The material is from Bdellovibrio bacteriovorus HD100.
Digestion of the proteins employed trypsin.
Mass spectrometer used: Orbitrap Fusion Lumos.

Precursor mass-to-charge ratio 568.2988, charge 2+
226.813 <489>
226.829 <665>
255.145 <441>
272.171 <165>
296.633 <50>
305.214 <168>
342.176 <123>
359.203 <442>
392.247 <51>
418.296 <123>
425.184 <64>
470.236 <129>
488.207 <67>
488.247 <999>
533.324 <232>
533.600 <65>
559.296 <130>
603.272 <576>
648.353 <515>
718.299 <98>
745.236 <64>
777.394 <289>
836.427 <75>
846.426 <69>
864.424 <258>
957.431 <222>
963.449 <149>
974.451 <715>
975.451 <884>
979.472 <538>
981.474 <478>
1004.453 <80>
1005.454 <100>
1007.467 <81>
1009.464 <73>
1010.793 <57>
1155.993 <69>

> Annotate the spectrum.
488.247 y4, 603.272 y5, 648.353 b3, 359.203 y3, 255.145 y2-NH3, 777.394 b4, 864.424 b5, 533.324 b2, 305.214 cleaved tag, 272.171 y2, 559.296 parent-H2O 2+, 470.236 y4-H2O, 342.176 y3-NH3, 418.296 b1, 718.299 y6, 836.427 a5

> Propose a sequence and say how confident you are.
(+304.21)-IDDESPR
Estimated confidence: near certain, 99%

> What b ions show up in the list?
b1, b2, b3, b4 and b5.